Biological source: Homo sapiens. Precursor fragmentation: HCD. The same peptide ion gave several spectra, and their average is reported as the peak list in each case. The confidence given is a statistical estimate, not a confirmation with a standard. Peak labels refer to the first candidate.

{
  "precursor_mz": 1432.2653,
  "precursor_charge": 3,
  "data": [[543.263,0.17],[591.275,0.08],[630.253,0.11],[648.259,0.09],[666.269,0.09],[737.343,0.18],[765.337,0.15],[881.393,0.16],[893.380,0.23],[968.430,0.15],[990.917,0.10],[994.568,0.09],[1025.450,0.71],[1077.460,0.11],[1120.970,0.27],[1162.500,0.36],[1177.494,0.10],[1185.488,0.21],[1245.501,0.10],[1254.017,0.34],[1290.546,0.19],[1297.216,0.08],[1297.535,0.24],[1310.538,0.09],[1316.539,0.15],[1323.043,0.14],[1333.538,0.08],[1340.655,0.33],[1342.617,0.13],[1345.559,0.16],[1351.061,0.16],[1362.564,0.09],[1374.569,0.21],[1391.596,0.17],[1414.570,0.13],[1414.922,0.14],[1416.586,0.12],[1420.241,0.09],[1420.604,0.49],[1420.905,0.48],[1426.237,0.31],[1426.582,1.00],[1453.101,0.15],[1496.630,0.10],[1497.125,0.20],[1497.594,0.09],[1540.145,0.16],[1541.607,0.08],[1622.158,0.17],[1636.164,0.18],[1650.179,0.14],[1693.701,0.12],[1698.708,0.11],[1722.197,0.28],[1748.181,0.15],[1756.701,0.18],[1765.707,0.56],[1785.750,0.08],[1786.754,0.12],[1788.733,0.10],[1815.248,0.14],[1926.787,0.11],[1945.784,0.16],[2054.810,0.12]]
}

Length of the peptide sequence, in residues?
Peptide length = 44 residues.

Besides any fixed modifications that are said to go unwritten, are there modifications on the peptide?
No reportable modification.

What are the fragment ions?
- y(5)+, 543.26
- y(7)+ +GH, 737.34
- y(9)+ +GS, 881.39
- y(10)+ +S, 968.43
- y(11)+ +G, 1025.45
- y(12)+ +H, 1162.50
- y(13)+ +Q, 1290.55
- y(14)+ +T, 1391.60
- y(17)+ +SGY, 1698.71
- y(18)+ +S, 1785.75
- y(18)++, 893.38
- y(22)++, 1077.46
- y(23)++ +S, 1120.97
- y(24)++ +E, 1185.49
- y(25)++ +H, 1254.02
- y(27)++ +GH, 1351.06
- y(29)++ +GF, 1453.10
- y(30)++ +S, 1496.63
- y(31)++ +S, 1540.15
- y(33)++ +GY, 1650.18
- y(34)++ +S, 1693.70
- y(35)++ +G, 1722.20
- y(36)++ +S, 1765.71
- y(37)++ +V, 1815.25
- b(7)+, 666.27
- b(8)+ +V, 765.34
- b(19)+, 1788.73
- b(21)+ +HE, 2054.81
- y(14)-NH3+, 1374.57
- y(25)-NH3++, 1245.50
- y(36)-H2O++, 1756.70
- b(7)-H2O+, 648.26
- b(28)-H2O++, 1333.54
- p-H2O+++, 1426.24
- p-NH3+++, 1426.58
- internal-PYVSGS, 591.28
- y(30)++ isotope, 1497.13
- y(18)+ isotope, 1786.75

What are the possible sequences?
SSSSGPYVSGSGYSSGFGHHESSSGHSSGYTQHGSGSGHSSGHR, high

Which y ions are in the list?
y5, y7, y9, y10, y11, y12, y13, y14, y17, y18, y22, y23, y24, y25, y27, y29, y30, y31, y33, y34, y35, y36 and y37.

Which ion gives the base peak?
The ion p-NH3+++ gives the peak at m/z 1426.582; it corresponds to the whole peptide after loss of ammonia.